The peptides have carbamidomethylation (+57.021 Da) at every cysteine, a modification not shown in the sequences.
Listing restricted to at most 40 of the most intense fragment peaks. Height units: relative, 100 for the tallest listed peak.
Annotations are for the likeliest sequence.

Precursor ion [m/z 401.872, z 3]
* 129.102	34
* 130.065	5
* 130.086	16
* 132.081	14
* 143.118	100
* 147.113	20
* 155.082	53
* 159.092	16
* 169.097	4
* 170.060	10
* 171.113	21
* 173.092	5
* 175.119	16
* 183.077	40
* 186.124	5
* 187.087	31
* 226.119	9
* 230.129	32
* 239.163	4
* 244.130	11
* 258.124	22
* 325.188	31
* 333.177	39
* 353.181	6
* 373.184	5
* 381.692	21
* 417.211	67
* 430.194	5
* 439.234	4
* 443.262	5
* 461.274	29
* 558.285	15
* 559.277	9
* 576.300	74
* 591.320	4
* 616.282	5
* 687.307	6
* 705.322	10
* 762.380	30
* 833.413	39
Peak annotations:
129.10 → y1-18
130.09 → y1-17
143.12 → int. GI-28
147.11 → y1
159.09 → imm. W
171.11 → int. GI
173.09 → a2
183.08 → b2-18
186.12 → int. KG
230.13 → int. AW-28
244.13 → int. DK
258.12 → int. AW
333.18 → y3
353.18 → b4-18
373.18 → y6-17(2+)
381.69 → y6(2+)
417.21 → y7(2+)
430.19 → int. DKGE
443.26 → y4-18
461.27 → y4
558.29 → y5-18
559.28 → y5-17
576.30 → y5
762.38 → y6
833.41 → y7
Best match: EAGIAWDKGEK - 0.99
Modified residues: none
Molecular formula: C53H82N14O18
Calculated mass: 1202.5932 Da
Share of listed intensity explained: 76%
Protein's organism: Homo sapiens
Residues whose order the peaks leave open: E1-I4, G9-E10

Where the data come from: The sample was sourced from Homo sapiens. The protease here was trypsin. Fragmentation mode: HCD.